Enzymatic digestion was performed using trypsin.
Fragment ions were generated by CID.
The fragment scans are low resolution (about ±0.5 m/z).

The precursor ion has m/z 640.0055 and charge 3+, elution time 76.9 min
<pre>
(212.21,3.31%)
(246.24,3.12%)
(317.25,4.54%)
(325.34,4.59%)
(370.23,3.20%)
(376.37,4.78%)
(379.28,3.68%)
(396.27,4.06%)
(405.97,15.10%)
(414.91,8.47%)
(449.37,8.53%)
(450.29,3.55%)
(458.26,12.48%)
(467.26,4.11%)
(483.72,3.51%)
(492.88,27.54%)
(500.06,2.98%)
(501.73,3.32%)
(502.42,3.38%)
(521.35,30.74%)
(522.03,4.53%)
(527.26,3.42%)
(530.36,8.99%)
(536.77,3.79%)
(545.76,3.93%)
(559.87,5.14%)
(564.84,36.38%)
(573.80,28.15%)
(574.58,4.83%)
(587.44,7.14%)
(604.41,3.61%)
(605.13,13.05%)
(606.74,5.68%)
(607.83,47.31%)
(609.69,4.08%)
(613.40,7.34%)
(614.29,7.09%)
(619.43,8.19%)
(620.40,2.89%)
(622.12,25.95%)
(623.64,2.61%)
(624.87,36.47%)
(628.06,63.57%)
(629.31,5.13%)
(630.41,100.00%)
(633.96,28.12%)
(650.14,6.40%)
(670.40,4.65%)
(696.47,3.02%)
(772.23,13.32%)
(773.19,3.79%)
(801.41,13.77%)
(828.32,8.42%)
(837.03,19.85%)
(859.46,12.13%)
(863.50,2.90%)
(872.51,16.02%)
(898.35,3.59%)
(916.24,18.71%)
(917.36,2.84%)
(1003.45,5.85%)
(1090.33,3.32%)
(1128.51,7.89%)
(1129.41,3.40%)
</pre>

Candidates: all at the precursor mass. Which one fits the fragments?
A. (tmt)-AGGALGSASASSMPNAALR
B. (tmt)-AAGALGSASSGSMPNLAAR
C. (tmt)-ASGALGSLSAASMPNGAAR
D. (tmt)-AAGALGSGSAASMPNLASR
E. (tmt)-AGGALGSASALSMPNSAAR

Candidate B: (tmt)-AAGALGSASSGSMPNLAAR. Matching the b and y ions to the spectrum gives 3 for A, 15 for B, 4 for C, 5 for D and 3 for E.

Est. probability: 99%
What each peak is: 630.41: b13-H2O 2+, 624.87: y13 2+, 564.84: b12-H2O 2+, 521.35: b11-H2O 2+, 573.80: b12 2+, 633.96: precursor-H2O 3+, 492.88: b10-H2O 2+, 837.03: b17 2+, 916.24: y9, 872.51: b18 2+, 801.41: b16 2+, 772.23: y7, 458.26: b9 2+, 859.46: y8, 530.36: b11 2+, 449.37: b9-H2O 2+, 414.91: b8 2+, 828.32: b8, 613.40: b5, 1003.45: y10, 670.40: b6, 317.25: y3, 545.76: y11 2+, 773.19: y7 13C, 501.73: b10 2+, 1090.33: y11, 500.06: b4, 917.36: y9 13C